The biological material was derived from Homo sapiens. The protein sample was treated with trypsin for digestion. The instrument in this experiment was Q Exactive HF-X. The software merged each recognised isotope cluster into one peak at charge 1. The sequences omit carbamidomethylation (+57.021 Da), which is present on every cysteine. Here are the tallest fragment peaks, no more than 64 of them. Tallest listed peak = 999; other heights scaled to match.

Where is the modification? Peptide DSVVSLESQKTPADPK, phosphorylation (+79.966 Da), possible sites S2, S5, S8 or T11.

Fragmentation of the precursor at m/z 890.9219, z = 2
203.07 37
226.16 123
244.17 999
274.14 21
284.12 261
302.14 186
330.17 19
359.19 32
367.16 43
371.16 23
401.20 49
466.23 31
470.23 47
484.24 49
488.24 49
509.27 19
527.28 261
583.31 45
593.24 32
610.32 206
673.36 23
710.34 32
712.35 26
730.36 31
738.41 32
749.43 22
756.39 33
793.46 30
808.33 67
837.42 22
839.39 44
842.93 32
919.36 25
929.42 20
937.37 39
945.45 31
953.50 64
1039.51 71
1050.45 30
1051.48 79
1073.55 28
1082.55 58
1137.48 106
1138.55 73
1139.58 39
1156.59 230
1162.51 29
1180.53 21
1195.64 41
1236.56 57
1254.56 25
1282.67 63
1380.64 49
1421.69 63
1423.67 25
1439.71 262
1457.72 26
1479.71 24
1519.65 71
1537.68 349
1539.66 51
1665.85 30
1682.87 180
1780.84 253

The site is T11: DSVVSLESQKT(ph)PADPK. ion(s): b9 at 945.45 and b10 at 1073.55 | fits: T11 | does not fit: S8. Fits T11, not S5: b5 at 488.24, b7 at 730.36 and y9 at 1051.48. For b3 at 302.14, y9 at 1051.48 and y12 at 1380.64, T11 gives a match and placement on S2 gives none.

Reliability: 0.99
Interpreted peaks: {"244.17": "y2", "1537.68": "b14", "1439.71": "b14-H3PO4", "284.12": "b3-H2O", "527.28": "y5", "1780.84": "parent", "1156.59": "b11-H3PO4", "610.32": "y6-H3PO4", "302.14": "b3", "226.16": "y2-H2O", "1051.48": "y9", "953.50": "y9-H3PO4", "1282.67": "y12-H3PO4", "1082.55": "y10-H3PO4", "1236.56": "b11-H2O", "1380.64": "y12", "488.24": "b5", "401.20": "b4", "470.23": "b5-H2O", "583.31": "b6-H2O", "1195.64": "y11-H3PO4", "203.07": "b2", "359.19": "y3", "730.36": "b7", "945.45": "b9", "1162.51": "y10-H2O", "1073.55": "b10", "712.35": "b7-H2O", "1254.56": "b11", "1479.71": "y13", "1180.53": "y10", "274.14": "a3", "330.17": "internal SLE", "509.27": "y5-H2O"}